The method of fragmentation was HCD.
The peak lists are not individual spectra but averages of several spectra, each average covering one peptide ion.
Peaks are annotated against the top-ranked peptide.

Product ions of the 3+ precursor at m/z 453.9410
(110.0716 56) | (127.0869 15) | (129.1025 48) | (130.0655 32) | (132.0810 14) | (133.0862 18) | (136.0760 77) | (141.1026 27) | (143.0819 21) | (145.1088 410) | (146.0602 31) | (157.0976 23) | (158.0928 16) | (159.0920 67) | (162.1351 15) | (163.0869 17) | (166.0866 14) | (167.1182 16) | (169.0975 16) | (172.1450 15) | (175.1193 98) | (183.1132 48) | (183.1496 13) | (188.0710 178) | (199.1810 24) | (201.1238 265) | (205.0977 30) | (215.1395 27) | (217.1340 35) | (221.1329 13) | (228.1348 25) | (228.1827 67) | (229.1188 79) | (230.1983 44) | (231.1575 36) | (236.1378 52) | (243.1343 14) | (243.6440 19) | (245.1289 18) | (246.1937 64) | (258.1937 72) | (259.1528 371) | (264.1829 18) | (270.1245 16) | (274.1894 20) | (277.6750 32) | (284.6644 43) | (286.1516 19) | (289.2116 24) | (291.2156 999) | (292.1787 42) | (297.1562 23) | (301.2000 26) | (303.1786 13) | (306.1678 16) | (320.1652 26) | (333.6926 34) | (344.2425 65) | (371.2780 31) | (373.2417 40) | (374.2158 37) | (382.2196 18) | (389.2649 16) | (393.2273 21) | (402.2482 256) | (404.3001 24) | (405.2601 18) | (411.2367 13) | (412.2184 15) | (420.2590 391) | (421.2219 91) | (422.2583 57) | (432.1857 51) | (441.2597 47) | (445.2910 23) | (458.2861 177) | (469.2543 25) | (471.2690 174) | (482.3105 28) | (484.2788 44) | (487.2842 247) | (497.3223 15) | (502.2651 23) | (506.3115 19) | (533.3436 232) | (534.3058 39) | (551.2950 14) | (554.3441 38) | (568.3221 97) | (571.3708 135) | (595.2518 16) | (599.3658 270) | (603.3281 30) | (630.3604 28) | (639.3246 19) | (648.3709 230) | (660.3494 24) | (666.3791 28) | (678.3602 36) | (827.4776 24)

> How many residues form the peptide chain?
9 residues.

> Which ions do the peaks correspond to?
y1 +K(itraq4) 291.2156
y2 +E 420.2590
y3 +L 533.3436
y4 +D 648.3709
b1 +(itraq4)-N 259.1528
b4 +LNI 599.3658
b6 +ID 827.4776
y1-17 274.1894
y2-18 402.2482
y4-18 630.3604
b3-17 469.2543
a1 231.1575
a2 344.2425
a3 458.2861
a4 571.3708
internal ID-28 201.1238
internal LE-28 215.1395
internal LN 228.1348
internal ID 229.1188
internal LE 243.1343
tag ion 145.1088

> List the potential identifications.
(itraq4)-NLNIIDLEK(itraq4) (firm)

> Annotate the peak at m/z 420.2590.
m/z 420.2590 is labelled y2, which refers to the last 2 residues (EK), charge 1+.

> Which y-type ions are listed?
y1, y2, y3 and y4.